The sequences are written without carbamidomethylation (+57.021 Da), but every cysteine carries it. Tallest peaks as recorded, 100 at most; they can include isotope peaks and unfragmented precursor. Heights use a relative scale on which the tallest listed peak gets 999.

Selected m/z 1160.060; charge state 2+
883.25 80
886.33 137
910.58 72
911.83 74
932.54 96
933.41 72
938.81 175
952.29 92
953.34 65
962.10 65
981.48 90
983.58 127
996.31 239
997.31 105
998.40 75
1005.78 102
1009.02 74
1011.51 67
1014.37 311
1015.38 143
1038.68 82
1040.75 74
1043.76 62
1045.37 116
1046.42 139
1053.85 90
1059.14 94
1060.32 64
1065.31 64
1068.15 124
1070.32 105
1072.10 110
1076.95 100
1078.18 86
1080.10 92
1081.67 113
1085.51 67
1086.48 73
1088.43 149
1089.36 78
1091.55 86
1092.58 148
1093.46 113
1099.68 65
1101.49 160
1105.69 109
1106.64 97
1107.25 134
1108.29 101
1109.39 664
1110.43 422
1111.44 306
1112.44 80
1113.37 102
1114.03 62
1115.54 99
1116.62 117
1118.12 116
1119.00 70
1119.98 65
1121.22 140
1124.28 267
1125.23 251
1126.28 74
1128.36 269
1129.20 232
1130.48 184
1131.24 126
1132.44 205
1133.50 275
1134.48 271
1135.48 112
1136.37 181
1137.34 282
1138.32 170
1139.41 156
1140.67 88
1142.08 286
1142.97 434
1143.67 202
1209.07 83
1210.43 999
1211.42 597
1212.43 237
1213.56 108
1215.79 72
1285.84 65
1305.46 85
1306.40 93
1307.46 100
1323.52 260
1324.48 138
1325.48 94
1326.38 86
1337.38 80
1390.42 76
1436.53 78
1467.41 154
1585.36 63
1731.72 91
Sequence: LAM(ox)QEFM(ox)ILPVGASSFSEAMK [90%]
Modifications: oxidation on M3 and oxidation on M7
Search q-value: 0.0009
Measured neutral mass: 2318.105 Da
Fragment assignments: 886.33 [y8]; 1014.37 [y10]; 1113.37 [y11]; 1210.43 [y12]; 1323.52 [y13]; 1436.53 [y14]; 883.25 [b7]; 996.31 [b8]; 1109.39 [b9]; 1305.46 [b11]; 1015.38 [y10 isotope]; 1110.43 [b9 isotope]; 1211.42 [y12 isotope]; 1324.48 [y13 isotope]

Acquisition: Proteolysis was carried out with trypsin. Precursor fragmentation: CID. Low-resolution MS/MS; allow 0.5 m/z on fragment masses.